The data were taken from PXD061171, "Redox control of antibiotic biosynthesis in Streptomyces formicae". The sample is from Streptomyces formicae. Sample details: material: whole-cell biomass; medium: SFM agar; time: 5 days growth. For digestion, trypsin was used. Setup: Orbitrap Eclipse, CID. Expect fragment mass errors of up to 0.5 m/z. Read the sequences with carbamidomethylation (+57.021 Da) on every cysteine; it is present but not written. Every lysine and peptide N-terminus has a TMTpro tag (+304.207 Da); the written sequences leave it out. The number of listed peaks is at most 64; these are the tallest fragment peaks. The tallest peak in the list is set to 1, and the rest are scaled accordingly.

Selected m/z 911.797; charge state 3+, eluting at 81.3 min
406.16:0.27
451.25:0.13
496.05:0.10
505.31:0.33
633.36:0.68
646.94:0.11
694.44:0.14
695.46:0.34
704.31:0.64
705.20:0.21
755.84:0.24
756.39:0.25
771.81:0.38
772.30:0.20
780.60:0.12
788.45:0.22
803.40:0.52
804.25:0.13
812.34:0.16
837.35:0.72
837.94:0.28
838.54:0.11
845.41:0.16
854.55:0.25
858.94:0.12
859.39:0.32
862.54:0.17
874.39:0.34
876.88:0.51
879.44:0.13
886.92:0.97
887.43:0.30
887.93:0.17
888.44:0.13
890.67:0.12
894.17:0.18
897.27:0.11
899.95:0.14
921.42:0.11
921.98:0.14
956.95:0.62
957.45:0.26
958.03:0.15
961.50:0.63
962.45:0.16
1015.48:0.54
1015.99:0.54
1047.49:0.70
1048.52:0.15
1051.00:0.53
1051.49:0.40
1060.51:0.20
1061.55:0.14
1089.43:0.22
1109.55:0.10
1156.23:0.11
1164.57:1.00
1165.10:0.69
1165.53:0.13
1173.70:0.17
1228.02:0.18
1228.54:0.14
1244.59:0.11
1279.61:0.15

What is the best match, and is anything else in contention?
TDQVNGQPEESALVSAVAQVCAR, 99%

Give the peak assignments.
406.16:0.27 y3
451.25:0.13 unknown
496.05:0.10 unknown
505.31:0.33 y4
633.36:0.68 y5
646.94:0.11 unknown
694.44:0.14 unknown
695.46:0.34 unknown
704.31:0.64 y6
705.20:0.21 y6 isotope
755.84:0.24 unknown
756.39:0.25 unknown
771.81:0.38 b12-H2O++
772.30:0.20 unknown
780.60:0.12 unknown
788.45:0.22 unknown
803.40:0.52 y7
804.25:0.13 y7 isotope
812.34:0.16 unknown
837.35:0.72 b13++
837.94:0.28 unknown
838.54:0.11 unknown
845.41:0.16 b5-NH3
854.55:0.25 unknown
858.94:0.12 unknown
859.39:0.32 unknown
862.54:0.17 b5
874.39:0.34 y8
876.88:0.51 unknown
879.44:0.13 unknown
886.92:0.97 b14++
887.43:0.30 unknown
887.93:0.17 unknown
888.44:0.13 unknown
890.67:0.12 unknown
894.17:0.18 unknown
897.27:0.11 unknown
899.95:0.14 unknown
921.42:0.11 b15-H2O++
921.98:0.14 unknown
956.95:0.62 b16-H2O++
957.45:0.26 unknown
958.03:0.15 unknown
961.50:0.63 y9
962.45:0.16 y9 isotope
1015.48:0.54 unknown
1015.99:0.54 b17++
1047.49:0.70 b7
1048.52:0.15 b7 isotope
1051.00:0.53 b18++
1051.49:0.40 unknown
1060.51:0.20 y10
1061.55:0.14 y10 isotope
1089.43:0.22 unknown
1109.55:0.10 unknown
1156.23:0.11 unknown
1164.57:1.00 y22++ or b20++
1165.10:0.69 unknown
1165.53:0.13 unknown
1173.70:0.17 y11
1228.02:0.18 unknown
1228.54:0.14 unknown
1244.59:0.11 y12 or b21++
1279.61:0.15 unknown

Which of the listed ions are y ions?
y3, y4, y5, y6, y7, y8, y9, y10 and y11.

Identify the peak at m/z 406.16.
m/z 406.16 is assigned as y3, that is, the last 3 residues (CAR), charge 1+.